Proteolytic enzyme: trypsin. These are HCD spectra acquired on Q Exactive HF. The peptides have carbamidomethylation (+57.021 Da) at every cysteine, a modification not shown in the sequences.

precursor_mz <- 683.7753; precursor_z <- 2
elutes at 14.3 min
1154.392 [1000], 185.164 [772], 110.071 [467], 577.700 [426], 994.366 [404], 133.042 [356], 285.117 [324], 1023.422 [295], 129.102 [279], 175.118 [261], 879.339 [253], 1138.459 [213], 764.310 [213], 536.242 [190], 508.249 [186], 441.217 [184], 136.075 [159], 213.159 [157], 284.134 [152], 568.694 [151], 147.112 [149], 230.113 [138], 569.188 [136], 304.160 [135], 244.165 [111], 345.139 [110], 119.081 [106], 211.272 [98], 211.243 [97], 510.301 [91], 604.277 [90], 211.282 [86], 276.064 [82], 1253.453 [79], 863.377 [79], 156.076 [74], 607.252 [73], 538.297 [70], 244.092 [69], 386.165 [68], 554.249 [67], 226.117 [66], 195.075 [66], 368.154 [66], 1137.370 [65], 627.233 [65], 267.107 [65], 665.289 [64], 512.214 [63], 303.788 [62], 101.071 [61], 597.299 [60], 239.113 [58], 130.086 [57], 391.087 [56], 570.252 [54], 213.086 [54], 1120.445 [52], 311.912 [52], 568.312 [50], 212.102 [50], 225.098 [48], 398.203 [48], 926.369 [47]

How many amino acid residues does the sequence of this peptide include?
Residues: 10.

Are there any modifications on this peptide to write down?
No.

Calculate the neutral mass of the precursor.
With 1.00728 as the proton mass, (m/z − 1.00728) × 2 = 1365.536 Da.

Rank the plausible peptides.
* LVCDDCYHER | 99%

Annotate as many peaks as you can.
110.071	Imm-H
133.042	Imm-C(cam)
136.075	Imm-Y
175.118	y(1)
185.164	a(2)
213.159	b(2)
239.113	internal HE-CO
267.107	internal HE
276.064	internal CD
304.160	y(2)
391.087	internal CDD
441.217	y(3)
568.694	y(8)-H2O^2+
569.188	y(8)-NH3^2+
577.700	y(8)^2+
604.277	y(4)
627.233	y(9)^2+
764.310	y(5)
879.339	y(6)
994.366	y(7)
1137.370	y(8)-NH3
1154.392	y(8)
1253.453	y(9)

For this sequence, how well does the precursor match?
From the calculated m/z, 683.7794, an error of -5.9 ppm follows.

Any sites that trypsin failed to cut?
No, none.